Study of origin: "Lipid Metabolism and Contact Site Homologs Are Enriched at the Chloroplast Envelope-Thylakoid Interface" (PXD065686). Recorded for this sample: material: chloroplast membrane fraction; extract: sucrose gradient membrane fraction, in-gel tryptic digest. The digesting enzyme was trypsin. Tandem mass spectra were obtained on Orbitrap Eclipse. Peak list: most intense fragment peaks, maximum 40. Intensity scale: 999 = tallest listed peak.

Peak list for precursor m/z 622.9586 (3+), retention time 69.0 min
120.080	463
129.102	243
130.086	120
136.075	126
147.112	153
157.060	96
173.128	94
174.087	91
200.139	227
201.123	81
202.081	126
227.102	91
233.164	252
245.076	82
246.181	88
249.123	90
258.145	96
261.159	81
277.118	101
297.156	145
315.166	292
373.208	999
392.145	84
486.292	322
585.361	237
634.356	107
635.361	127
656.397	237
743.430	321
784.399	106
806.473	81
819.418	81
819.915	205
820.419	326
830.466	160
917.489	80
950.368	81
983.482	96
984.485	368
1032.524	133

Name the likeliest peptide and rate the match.
NSIFEDEDSSSAVLPEK (0.99)

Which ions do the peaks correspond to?
373.208 = y3, 120.080 = Imm-F, 486.292 = y4, 743.430 = y7, 315.166 = b3, 233.164 = internal IF-28, 129.102 = y1-18, 656.397 = y6, 585.361 = y5, 830.466 = y8, 147.112 = y1, 297.156 = b3-18, 1032.524 = y10, 202.081 = b2, 130.086 = y1-17, 277.118 = internal FE, 258.145 = y2-18, 173.128 = internal SI-28, 227.102 = internal PE, 174.087 = a2, 249.123 = internal FE-28, 392.145 = internal FED, 245.076 = internal ED, 261.159 = internal IF, 201.123 = internal SI, 950.368 = b8, 917.489 = y9